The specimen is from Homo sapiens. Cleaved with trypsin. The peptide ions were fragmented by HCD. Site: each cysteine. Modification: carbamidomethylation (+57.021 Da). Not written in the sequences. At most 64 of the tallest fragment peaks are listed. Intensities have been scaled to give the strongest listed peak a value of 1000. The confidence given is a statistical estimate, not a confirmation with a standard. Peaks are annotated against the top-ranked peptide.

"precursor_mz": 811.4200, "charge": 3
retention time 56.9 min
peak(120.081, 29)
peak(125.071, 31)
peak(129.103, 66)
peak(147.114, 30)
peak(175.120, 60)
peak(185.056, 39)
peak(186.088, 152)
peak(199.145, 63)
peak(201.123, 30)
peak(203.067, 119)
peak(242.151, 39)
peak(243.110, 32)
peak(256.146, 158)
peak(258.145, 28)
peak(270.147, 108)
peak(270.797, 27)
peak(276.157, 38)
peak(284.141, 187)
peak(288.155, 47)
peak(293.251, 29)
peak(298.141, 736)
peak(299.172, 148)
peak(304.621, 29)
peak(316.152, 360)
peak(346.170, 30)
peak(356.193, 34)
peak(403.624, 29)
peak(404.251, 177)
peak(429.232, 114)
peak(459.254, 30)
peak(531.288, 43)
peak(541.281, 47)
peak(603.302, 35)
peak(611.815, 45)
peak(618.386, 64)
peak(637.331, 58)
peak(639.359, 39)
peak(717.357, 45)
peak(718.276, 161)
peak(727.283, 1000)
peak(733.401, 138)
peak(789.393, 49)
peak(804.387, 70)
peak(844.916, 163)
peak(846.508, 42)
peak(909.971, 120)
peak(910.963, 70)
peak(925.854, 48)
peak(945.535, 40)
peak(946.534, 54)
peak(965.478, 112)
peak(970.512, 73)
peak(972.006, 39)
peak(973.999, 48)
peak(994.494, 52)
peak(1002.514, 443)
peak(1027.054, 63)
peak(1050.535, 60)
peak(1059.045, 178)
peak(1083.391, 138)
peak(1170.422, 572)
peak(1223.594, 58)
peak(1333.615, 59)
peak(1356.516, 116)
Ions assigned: 147.114: y1 | 276.157: y2 | 404.251: y3 | 618.386: y5 | 733.401: y6 | 846.508: y7 | 611.815: y10^2+ | 789.393: y13^2+ | 909.971: y15^2+ | 973.999: y16^2+ | 1002.514: y17^2+ | 1059.045: y18^2+ | 203.067: b2 | 316.152: b3 | 429.232: b4 | 129.103: y1-H2O | 258.145: y2-H2O | 1333.615: y11-NH3 | 844.916: y14-NH3^2+ | 965.478: y16-NH3^2+ | 970.512: y17-CH4SO^2+ | 1027.054: y18-CH4SO^2+ | 1050.535: y18-NH3^2+ | 185.056: b2-H2O | 298.141: b3-H2O | 288.155: a3 | 186.088: int. GQ | 201.123: int. SI | 242.151: int. QI | 243.110: int. QN | 299.172: int. LGQ | 356.193: int. IQN
Rank 1: DSILGQIQNLQNM[+15.9949]DLDTIKEK
Estimated probability: 99%
Modifications: oxidation on M13
Formula: C102H174N28O38S
Calculated monoisotopic mass: 2431.2265 Da
Precursor mass error: +4.8 ppm
Share of listed intensity explained: 52%
Bond coverage: 13 of 20
Protein: Complexin-4 (CPLX4, Q7Z7G2)
Protein positions: 121-141
Organism: Homo sapiens
Observed mass: 2431.238 Da
Residues the ladder does not order: D1-S2, I7-Q8, N9-Q11, N12-D14, T17-I18